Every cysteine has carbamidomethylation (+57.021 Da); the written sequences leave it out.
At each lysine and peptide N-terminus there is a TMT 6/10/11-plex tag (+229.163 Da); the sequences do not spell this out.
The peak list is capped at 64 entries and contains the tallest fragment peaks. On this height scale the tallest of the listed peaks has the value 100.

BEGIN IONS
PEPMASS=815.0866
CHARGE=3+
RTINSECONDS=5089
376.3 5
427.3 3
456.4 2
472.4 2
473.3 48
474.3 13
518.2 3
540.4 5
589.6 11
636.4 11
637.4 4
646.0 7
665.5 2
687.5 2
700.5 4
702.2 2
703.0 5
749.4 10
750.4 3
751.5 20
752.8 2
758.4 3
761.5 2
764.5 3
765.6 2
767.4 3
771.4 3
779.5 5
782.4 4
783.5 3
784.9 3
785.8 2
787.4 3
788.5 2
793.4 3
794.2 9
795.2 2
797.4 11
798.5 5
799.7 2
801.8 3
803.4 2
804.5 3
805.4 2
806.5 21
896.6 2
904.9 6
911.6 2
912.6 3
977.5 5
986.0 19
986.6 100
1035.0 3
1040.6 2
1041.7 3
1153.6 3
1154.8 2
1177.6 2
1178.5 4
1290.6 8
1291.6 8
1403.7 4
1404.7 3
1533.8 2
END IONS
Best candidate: ESQTESTNAILEM[+15.9949]QYPK
Estimated probability: 0.99
Lower-ranked matches: nothing close
Modifications: oxidation on M13; Monoisotopic mass: 2442.2354 Da; Share of listed intensity explained: 37%; Protein: Lysine-specific demethylase 2A (KDM2A, Q9Y2K7); Position in protein: 179-195; Species: Homo sapiens; Observed mass: 2442.238 Da; Residues the ladder does not order: E1-E5, S6-A9
Fragment matches: {"473.3": "y(2)+", "986.0": "b(15)++", "474.3": "y(2)+ isotope", "589.6": "b(9)++", "636.4": "y(3)+", "1290.6": "b(10)+", "1291.6": "b(10)+ isotope", "646.0": "b(10)++", "376.3": "y(1)+", "637.4": "y(3)+ isotope", "1403.7": "b(11)+", "764.5": "y(4)+", "1404.7": "b(11)+ isotope", "1153.6": "y(7)+", "787.4": "b(5)-NH3+", "804.5": "b(5)+", "1177.6": "b(9)+", "1040.6": "y(6)+", "1154.8": "y(7)+ isotope", "911.6": "y(5)+", "765.6": "y(4)+ isotope"}

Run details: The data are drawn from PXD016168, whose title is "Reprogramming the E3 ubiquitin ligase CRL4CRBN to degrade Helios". The sample was sourced from Homo sapiens. Conditions of this sample: run type: fraction series; strain: Jurkat; material: cells; health: T-cell acute lymphoblastic leukemia cell line; time: 4 hours; tmt channels: vehicle (DMSO) x3, ALV1 1 µM, ALV2 1 µM; fraction: 9. Proteins were digested with trypsin. Instrument and fragmentation method: Orbitrap Fusion Lumos, CID. The fragment scans are low resolution (about ±0.5 m/z).